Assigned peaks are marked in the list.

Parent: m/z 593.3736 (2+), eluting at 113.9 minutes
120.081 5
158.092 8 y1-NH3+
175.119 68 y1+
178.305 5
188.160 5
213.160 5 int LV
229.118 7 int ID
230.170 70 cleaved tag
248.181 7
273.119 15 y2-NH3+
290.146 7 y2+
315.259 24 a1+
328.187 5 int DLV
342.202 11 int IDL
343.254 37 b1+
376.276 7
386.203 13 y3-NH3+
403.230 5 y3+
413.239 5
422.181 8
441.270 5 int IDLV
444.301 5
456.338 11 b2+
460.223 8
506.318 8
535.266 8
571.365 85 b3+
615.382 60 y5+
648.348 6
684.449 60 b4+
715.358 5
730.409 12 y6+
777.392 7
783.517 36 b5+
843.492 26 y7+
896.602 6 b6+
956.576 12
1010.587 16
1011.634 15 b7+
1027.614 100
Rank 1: [+229.1629]-IIDLVLDR
Assignment confidence: 0.99
Modified residues: a TMT 6/10/11-plex tag on the N-terminus | Chemical formula: C51[13C]4H97N12[15N]O15 | Calculated monoisotopic mass: 1184.7332 Da | Matched intensity: 73% | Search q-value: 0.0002 | Observed mass: 1184.733 Da | Order not fixed by the main ion series: none

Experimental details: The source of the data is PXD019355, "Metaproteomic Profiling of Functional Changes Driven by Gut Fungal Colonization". Organism of origin: Mus musculus. Recorded for this sample: material: jejunal tissue. Protease used: trypsin. The fragmentation method was HCD, and the measurements were made on Orbitrap Fusion Lumos.